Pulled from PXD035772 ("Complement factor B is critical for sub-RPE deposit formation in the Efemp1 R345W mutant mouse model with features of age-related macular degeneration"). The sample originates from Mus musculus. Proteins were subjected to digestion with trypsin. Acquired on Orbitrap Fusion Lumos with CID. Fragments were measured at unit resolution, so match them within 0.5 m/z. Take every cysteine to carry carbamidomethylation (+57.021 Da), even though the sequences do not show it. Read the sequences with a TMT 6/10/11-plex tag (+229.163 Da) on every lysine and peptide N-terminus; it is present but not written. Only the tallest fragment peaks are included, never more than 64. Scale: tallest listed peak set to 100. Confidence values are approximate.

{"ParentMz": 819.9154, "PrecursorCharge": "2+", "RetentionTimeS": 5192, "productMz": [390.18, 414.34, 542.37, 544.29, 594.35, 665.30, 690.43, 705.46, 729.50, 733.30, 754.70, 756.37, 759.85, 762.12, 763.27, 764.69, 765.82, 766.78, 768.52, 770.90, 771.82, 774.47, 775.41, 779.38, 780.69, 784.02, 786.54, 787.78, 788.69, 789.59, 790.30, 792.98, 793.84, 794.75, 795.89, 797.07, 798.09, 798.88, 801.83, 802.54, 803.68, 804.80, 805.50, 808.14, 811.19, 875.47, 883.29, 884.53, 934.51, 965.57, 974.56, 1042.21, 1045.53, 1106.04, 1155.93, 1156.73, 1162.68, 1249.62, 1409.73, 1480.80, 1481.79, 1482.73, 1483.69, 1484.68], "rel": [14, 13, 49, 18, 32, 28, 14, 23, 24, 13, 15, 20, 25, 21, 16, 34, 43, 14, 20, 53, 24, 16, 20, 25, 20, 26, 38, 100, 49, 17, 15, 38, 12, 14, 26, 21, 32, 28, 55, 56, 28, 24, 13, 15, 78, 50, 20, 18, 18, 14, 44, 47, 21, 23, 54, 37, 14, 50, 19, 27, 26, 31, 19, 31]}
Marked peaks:
390.18,y_3 or b_1
594.35,y_5
665.30,y_6
705.46,b_4
811.19,precursor-H2O^2+
875.47,b_6
934.51,y_9
974.56,b_7
1045.53,b_8
1162.68,y_11
1249.62,y_12
Proposed peptide: CSNNGLVAGFQSR
P(correct): 99%
Theoretical neutral mass: 1637.8147 Da
Precursor error: +1.0 ppm
Explained intensity: 20%
Cleavages seen: 6 of 12
Protein: Dermatopontin (Dpt, Q9QZZ6)
Position in protein: 106-118
Species: Mus musculus
Observed mass: 1637.816 Da
Order not fixed by the main ion series: G5-L6, G9-R13